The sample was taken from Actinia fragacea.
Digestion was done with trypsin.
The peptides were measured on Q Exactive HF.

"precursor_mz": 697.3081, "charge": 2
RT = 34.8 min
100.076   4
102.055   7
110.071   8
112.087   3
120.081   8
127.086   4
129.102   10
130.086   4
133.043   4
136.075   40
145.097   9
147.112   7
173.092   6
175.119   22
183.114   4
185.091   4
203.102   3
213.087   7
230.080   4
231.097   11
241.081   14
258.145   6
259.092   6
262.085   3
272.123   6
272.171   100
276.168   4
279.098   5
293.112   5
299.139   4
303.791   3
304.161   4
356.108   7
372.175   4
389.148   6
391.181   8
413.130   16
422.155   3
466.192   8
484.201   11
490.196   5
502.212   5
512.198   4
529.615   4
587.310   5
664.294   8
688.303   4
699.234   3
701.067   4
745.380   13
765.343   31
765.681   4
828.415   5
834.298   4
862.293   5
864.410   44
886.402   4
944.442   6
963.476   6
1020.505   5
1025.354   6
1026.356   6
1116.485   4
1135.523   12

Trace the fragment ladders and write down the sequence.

The precursor at m/z 697.3081, charge 2+, has a neutral mass of 1392.602 Da.

y fragments, read from the C-terminus, starting with one water and one proton (19.018):
y1 147.112: +128.094 = K
y3 391.181: +244.069 = a gap that could be D + E, or M(+15.99) + P
y5 664.294: +273.113 = a gap that could be C(+57.02) + L/I, or S + W
y6 765.343: +101.049 = T
y7 864.410: +99.067 = V
y8 963.476: +99.066 = V
y9 1020.505: +57.029 = G
y10 1135.523: +115.018 = D
Final y -> MH+: 258.09 = possibly E + E

Sequence with mass gaps: [258.09]DGVVT[273.113][244.069]K.

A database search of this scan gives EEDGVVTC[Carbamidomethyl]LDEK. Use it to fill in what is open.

258.09: EE, 258.085 by calculation
273.113: C[Carbamidomethyl]L, 273.115 by calculation
244.069: DE, 244.070 by calculation
Whole peptide: calculated 1392.608 Da, measured 1392.602.

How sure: 0.99
Explained peaks: y1+ (147.112), y3+ (391.181), y5+ (664.294), y6+ (765.343), y7+ (864.410), y8+ (963.476), y9+ (1020.505), y10+ (1135.523), b2+ (259.092), y1-H2O+ (129.102), y1-NH3+ (130.086), y2-H2O+ (258.145), b2-H2O+ (241.081), b3-H2O+ (356.108), b4-H2O+ (413.130), b5-H2O+ (512.198), a1+ (102.055), a2+ (231.097), prec-H2O++ (688.303), internal DGV (272.123), internal C[Carbamidomethyl]LD (389.148), internal TC[Carbamidomethyl]LD (490.196), imm. C(cam) (133.043)